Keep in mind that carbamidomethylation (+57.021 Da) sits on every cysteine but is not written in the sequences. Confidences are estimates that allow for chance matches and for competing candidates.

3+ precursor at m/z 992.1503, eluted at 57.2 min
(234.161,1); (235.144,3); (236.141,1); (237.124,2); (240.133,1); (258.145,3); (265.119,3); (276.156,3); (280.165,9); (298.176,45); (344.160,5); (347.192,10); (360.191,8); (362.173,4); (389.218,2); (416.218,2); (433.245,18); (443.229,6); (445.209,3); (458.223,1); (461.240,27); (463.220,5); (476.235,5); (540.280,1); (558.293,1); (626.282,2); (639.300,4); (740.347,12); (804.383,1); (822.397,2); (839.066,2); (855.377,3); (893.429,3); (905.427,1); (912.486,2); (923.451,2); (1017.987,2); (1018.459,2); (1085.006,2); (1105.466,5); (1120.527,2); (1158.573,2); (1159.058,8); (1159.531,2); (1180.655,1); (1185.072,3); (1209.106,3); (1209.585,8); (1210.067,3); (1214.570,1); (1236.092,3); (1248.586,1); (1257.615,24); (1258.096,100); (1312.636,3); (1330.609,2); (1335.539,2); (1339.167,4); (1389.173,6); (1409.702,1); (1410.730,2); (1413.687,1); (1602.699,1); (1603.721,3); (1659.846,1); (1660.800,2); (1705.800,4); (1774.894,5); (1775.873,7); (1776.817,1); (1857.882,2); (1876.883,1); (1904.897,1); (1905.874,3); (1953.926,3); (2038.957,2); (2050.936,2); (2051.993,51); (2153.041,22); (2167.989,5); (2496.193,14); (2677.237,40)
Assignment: TPVYPTYTPPVRPAVTESYDTYEAEK
Estimated confidence: secure
Modified residues: none | Elemental formula: C136H200N30O45 | Error: +0.2 ppm | Protein match: Coatomer subunit delta (SMACR_01924, A0A8S8ZHH7) | Organism: Sordaria macrospora | Precursor neutral mass: 2973.429 Da | Order not fixed by the main ion series: T1-V3, T6-Y7, V11-R12, P13-E17, S18-Y19, E25-K26
What each peak is: 237.124 [internal-TY-28], 258.145 [y2-18], 265.119 [internal-TY], 276.156 [y2], 280.165 [b3-18], 298.176 [b3], 344.160 [internal-YPT-18], 347.192 [y3], 360.191 [internal-PVY], 362.173 [internal-YPT], 433.245 [a4], 443.229 [b4-18], 458.223 [y4-18], 461.240 [b4], 463.220 [internal-PTYT], 476.235 [y4], 540.280 [b5-18], 558.293 [b5], 639.300 [y5], 740.347 [y6], 804.383 [b7-18], 822.397 [b7], 855.377 [y7], 923.451 [b8], 1017.987 [y18-17^2], 1105.466 [y9], 1248.586 [y22-18^2], 1257.615 [y22^2], 1330.609 [y23-17^2], 1602.699 [y14], 1857.882 [y16], 2051.993 [y18], 2153.041 [y19], 2496.193 [y22-18], 2677.237 [y23]

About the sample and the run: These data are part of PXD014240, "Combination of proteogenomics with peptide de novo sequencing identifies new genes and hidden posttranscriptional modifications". In terms of species, the sample is from Sordaria macrospora. Experimental condition: strain: R19027 (wild type); genotype: wild type; genome: PRJNA391581; material: mycelium; time: 7 days; medium: BMM liquid medium; method: trypsin digestion, pH 8. Protease: trypsin.